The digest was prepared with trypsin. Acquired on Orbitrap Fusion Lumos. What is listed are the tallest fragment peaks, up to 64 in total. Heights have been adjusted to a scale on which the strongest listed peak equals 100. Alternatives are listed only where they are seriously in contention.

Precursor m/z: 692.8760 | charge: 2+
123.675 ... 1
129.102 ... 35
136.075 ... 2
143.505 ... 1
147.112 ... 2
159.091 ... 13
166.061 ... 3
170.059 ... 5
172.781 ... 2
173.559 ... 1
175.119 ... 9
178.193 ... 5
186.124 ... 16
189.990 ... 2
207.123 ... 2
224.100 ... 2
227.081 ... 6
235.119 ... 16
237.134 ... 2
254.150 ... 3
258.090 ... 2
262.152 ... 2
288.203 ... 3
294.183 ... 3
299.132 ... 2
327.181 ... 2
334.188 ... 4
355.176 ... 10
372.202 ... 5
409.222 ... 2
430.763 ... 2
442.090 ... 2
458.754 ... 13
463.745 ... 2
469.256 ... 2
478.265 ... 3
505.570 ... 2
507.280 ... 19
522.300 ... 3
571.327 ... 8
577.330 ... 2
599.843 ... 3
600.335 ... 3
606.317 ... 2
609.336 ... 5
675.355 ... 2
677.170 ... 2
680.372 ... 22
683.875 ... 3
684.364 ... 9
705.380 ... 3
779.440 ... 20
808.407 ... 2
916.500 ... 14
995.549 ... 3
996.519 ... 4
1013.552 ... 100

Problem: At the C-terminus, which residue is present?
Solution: Residue: arginine (R).

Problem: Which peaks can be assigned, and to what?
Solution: 159.091 [immonium W], 175.119 [y1], 186.124 [int GK], 207.123 [int PH-CO], 235.119 [int PH], 237.134 [int HV], 334.188 [int PHV], 355.176 [b3-NH3], 372.202 [b3], 409.222 [y3], 458.754 [y8++], 469.256 [b4], 507.280 [y9++], 522.300 [y4], 571.327 [y10++], 599.843 [y11++], 606.317 [b5], 609.336 [y5], 680.372 [y6], 683.875 [parent-H2O++], 684.364 [parent-NH3++], 705.380 [b6], 779.440 [y7], 916.500 [y8], 995.549 [y9-H2O], 996.519 [y9-NH3], 1013.552 [y9]

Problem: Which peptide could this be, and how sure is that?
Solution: WGKPHVASLSFR 99%

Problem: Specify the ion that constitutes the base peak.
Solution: The signal at m/z 1013.552 is annotated y9: the last 9 residues (PHVASLSFR), charge 1+.

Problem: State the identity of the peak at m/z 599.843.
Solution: m/z 599.843 corresponds to y11++, i.e. the last 11 residues (GKPHVASLSFR), charge 2+.

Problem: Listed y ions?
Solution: y1, y3, y4, y5, y6, y7, y8, y9, y10 and y11.

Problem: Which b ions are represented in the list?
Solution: b3, b4, b5 and b6.